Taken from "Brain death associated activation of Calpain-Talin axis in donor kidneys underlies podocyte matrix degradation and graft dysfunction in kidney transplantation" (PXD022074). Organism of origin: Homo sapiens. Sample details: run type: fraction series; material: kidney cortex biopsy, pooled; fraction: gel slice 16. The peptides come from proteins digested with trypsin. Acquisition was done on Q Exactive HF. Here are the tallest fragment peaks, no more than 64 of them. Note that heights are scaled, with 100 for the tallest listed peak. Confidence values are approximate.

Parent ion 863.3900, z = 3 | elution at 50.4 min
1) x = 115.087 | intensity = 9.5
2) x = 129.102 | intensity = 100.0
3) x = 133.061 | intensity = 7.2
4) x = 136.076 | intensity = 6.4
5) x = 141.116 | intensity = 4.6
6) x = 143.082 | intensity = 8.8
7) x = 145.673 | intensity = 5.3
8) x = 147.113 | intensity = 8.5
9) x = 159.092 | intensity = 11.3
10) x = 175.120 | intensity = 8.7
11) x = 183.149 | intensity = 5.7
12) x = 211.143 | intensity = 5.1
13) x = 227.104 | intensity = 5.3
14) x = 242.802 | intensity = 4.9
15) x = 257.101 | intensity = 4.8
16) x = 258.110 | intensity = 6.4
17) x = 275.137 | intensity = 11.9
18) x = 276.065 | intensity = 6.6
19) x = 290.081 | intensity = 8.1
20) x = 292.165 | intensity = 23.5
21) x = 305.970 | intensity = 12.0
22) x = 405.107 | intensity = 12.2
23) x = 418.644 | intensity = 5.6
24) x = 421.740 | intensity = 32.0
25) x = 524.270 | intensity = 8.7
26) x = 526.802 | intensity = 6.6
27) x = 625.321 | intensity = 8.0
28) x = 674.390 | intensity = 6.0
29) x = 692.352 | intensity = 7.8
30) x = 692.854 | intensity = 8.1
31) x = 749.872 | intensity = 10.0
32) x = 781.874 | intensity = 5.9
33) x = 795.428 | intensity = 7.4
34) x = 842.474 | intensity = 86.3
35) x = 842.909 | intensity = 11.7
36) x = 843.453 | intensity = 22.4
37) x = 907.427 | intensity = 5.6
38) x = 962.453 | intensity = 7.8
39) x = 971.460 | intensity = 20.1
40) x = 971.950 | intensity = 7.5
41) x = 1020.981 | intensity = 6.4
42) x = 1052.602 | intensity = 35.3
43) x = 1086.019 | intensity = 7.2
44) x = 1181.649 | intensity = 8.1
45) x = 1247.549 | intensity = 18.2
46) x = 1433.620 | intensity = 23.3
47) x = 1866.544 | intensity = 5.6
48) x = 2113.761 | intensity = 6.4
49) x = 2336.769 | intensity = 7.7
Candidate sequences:
  AADC[Carbamidomethyl]EVEQWDSDEPIPAKELER selected as M+1	0.70
  AADC[Carbamidomethyl]EVEQ[Deamidated]WDSDEPIPAKELER	0.15
Protein: Glyoxylate reductase/hydroxypyruvate reductase (GRHPR, Q9UBQ7)
Protein positions: 26-47
Species: Homo sapiens
Assigned peaks (best match): {"115.087": "a2", "143.082": "b2", "159.092": "immonium W", "175.120": "y1", "183.149": "internal-PI-CO", "211.143": "internal-PI", "227.104": "internal-EP", "258.110": "b3", "276.065": "internal-DC[Carbamidomethyl]", "290.081": "internal-C[Carbamidomethyl]E", "405.107": "internal-DC[Carbamidomethyl]E", "421.740": "y7²⁺", "526.802": "y9²⁺", "674.390": "y5", "692.352": "y12²⁺", "692.854": "y12²⁺+i", "749.872": "y13²⁺", "842.474": "y7", "842.909": "y14²⁺", "962.453": "y16-H2O²⁺", "971.460": "y16²⁺", "1020.981": "y17²⁺", "1052.602": "y9", "1181.649": "y10"}